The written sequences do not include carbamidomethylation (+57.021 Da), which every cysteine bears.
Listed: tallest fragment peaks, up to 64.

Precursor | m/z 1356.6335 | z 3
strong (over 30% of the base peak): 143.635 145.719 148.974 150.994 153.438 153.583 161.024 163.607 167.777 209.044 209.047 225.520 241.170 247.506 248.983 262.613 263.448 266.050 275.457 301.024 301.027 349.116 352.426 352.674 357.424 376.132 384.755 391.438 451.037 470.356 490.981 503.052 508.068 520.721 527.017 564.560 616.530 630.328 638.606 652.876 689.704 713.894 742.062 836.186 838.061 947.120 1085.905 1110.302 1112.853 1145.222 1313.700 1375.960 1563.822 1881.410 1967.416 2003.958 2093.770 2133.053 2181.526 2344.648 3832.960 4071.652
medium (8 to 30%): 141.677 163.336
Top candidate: N(deam)HEEEMLALRGQTGGDVNVEMDAAPGVDLSRILNEMR
Conf.: 0.35
Runners-up: NHEEEMLALRGQTGGDVNVEMDAAPGVDLSRILNEMR with an M+1 precursor (0.10); NHEEEMLALRGQTGGDVNVEMDAAPGVDLSRILN(deam)EMR (0.10); CIPFM(ox)DFDGSKGHKPVIAMDVYDISPDDWPETLKK (0.05); none of these (0.40)
Neutral mass: 4066.879 Da
Matched peaks for the first candidate:
153.58	y2²⁺

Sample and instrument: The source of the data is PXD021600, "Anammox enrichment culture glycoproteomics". The study covers Candidatus Kuenenia stuttgartensis and Candidatus Brocadia sapporoensis. Peptides were generated by digestion with trypsin. For these measurements the instrument was Q Exactive and fragmentation was done by HCD.